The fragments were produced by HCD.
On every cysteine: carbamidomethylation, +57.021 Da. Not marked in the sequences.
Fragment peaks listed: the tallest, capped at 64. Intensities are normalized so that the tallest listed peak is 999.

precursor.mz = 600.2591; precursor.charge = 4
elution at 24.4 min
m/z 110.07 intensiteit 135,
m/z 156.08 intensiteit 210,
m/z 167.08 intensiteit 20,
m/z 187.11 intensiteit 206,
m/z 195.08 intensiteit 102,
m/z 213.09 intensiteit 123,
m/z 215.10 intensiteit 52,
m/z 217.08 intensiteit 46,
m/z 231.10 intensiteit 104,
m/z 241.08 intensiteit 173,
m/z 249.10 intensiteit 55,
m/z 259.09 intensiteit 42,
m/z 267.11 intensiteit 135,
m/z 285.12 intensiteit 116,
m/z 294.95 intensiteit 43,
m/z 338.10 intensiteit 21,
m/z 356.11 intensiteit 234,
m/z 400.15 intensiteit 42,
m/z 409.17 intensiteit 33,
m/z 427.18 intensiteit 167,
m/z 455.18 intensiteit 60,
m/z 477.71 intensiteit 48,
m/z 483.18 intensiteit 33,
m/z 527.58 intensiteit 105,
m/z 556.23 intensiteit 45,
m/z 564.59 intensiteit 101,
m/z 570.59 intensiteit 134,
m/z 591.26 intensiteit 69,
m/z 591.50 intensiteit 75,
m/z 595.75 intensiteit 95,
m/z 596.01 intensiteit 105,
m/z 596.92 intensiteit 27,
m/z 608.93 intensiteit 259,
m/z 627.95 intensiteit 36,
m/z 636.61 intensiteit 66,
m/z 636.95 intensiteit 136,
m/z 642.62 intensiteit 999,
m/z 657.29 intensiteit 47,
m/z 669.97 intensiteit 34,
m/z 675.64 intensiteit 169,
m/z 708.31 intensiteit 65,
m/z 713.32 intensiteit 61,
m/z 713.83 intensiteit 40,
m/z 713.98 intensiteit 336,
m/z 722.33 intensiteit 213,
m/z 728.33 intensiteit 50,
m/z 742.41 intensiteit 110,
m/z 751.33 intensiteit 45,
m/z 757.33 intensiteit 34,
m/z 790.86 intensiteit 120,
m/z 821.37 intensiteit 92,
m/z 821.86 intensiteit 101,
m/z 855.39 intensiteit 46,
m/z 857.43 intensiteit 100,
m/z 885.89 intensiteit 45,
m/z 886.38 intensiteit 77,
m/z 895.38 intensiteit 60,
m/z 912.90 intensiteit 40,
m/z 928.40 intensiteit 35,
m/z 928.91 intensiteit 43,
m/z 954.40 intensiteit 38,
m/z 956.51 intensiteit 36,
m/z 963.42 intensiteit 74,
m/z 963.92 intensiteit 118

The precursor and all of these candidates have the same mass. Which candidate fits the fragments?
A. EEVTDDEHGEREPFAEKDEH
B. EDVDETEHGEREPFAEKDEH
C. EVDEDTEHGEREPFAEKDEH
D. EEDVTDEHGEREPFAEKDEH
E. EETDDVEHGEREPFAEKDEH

D, which is EEDVTDEHGEREPFAEKDEH. Matched b and y ion counts: 14 for A, 10 for B, 12 for C, 17 for D and 12 for E.

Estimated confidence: secure
Fragment annotation: [(110.07, "imm H"), (156.08, "y1"), (187.11, "internal-DV-CO"), (215.10, "internal-DV"), (217.08, "internal-TD"), (231.10, "a2"), (241.08, "b2-H2O"), (259.09, "b2"), (267.11, "y2-H2O"), (285.12, "y2"), (356.11, "b3-H2O"), (400.15, "y3"), (455.18, "b4-H2O"), (483.18, "internal-TDEH"), (527.58, "y13+++"), (556.23, "b5-H2O"), (570.59, "y14+++"), (595.75, "p-H2O++++"), (596.01, "p-NH3++++"), (608.93, "y15+++"), (642.62, "y16+++"), (657.29, "y5"), (675.64, "y17+++"), (713.32, "y12-H2O++"), (713.98, "y18+++"), (722.33, "y12++"), (728.33, "y6"), (790.86, "y13++"), (855.39, "y14++"), (912.90, "y15++"), (954.40, "y16-H2O++"), (963.42, "y16++"), (963.92, "y16++ iso1")]